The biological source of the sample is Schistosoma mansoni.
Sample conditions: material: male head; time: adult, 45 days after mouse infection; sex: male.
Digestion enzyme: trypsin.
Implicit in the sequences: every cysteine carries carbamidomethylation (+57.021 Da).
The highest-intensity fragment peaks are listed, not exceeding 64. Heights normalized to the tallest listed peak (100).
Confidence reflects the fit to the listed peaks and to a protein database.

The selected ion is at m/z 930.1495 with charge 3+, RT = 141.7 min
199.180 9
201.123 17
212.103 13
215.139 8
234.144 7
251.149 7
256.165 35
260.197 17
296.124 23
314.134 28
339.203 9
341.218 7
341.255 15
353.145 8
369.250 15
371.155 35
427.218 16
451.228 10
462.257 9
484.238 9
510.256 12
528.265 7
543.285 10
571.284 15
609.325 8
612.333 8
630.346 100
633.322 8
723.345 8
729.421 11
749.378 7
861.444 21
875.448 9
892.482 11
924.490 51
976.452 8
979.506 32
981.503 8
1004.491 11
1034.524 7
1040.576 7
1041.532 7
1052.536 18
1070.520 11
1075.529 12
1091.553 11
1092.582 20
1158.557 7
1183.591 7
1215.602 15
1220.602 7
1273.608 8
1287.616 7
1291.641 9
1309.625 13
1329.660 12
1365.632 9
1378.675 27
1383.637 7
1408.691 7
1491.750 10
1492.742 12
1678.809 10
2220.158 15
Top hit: SIPSELTVTTNDHSTLISYVPASDIK, 90%
Elemental formula: C122H198N30O44; Mass error: +3.2 ppm; Intensity explained: 45%; Bonds covered: 9 of 25; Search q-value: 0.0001; Protein: Translation initiation factor eIF2B subunit gamma (A0A3Q0KV47); Residues: 150-175; Taxon: Schistosoma mansoni; Residues whose order the peaks leave open: S1-I2, P3-V8, T9-L16, P21-A22, S23-D24, I25-K26
Matched peaks: 201.123 [b2], 260.197 [y2], 296.124 [PSE-H2O internal], 314.134 [PSE internal], 371.155 [PASD internal], 427.218 [IPSE internal], 462.257 [y4], 484.238 [PASDI internal], 528.265 [PSELT internal], 609.325 [b6-H2O], 612.333 [y6-H2O], 630.346 [y6], 729.421 [y7], 875.448 [y8-NH3], 892.482 [y8], 979.506 [y9], 981.503 [y18²⁺], 1092.582 [y10], 1378.675 [b13-NH3], 1678.809 [b16-H2O]